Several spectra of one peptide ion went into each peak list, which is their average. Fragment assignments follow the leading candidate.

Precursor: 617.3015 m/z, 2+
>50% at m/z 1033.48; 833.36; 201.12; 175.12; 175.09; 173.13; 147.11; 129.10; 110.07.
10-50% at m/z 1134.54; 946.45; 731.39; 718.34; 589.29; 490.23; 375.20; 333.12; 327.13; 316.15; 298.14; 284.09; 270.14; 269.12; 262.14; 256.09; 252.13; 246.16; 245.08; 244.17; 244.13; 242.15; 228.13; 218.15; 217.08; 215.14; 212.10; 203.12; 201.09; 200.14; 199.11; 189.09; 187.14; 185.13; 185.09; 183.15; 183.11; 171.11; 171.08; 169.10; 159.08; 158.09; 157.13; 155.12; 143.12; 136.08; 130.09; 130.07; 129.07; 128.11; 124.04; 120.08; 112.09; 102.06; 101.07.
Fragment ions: y1 175.12 | y2 246.16 | y3 375.20 | y4 490.23 | y5 589.29 | y6 718.34 | y7 833.36 | y8 946.45 | y9 1033.48 | y10 1134.54 | b2 201.12 | y1-NH3 158.09 | b2-H2O 183.11 | b3-H2O 270.14 | a2 173.13 | int SLD-H2O 298.14 | int SLD 316.15 | E immonium 102.06 | R-NH3 immonium 112.09
Hits:
* VTSLDEVDEAR (firm)
Chemical formula: C50H84N14O22; Calculated mass: 1232.5885 Da; Bonds covered: 10 of 10; Organism: Escherichia coli; Residues the ladder does not order: none

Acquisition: Species: Escherichia coli. How were the ions fragmented? By HCD.